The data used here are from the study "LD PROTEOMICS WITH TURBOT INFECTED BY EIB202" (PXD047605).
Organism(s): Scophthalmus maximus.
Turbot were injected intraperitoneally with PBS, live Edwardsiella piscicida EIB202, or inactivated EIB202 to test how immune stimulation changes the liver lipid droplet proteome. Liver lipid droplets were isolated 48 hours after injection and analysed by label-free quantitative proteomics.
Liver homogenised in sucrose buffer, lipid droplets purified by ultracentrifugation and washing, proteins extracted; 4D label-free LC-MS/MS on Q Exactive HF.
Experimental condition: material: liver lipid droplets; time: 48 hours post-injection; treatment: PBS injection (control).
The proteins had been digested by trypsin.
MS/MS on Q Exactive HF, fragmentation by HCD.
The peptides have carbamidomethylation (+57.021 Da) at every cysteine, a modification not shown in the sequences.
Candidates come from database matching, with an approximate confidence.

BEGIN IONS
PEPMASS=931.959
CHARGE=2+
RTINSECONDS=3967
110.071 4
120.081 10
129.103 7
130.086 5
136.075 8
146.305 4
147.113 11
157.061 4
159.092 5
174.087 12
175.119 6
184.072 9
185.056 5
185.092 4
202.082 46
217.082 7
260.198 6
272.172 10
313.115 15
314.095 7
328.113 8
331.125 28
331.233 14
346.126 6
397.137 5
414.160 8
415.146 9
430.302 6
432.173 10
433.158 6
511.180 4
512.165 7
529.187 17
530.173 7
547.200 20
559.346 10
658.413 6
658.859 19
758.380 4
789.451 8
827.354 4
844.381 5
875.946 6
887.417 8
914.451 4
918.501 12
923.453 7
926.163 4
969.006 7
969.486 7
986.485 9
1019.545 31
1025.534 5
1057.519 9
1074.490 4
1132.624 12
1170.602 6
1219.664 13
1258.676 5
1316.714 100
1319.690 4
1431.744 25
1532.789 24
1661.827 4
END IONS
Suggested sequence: NSETDPSLTEMVEVAIK (very high)
Elemental formula: C78H131N19O31S; Intensity explained: 77%; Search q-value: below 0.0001; Neutral mass: 1861.903 Da
Peak annotations:
129.10  y1-H2O
130.09  y1-NH3
147.11  y1
174.09  a2
184.07  b2-H2O
185.06  b2-NH3
185.09  internal PS
202.08  b2
217.08  internal SE
260.20  y2
313.12  b3-H2O
314.10  b3-NH3
328.11  internal ETD-H2O
331.13  b3
331.23  y3
346.13  internal ETD
414.16  b4-H2O
415.15  b4-NH3
430.30  y4
432.17  b4
433.16  internal SETD
529.19  b5-H2O
530.17  b5-NH3
547.20  b5
559.35  y5
658.41  y6
658.86  y12(2+)
758.38  y14-NH3(2+)
789.45  y7
918.50  y8
1019.55  y9
1132.62  y10
1219.66  y11
1316.71  y12
1431.74  y13
1532.79  y14
1661.83  y15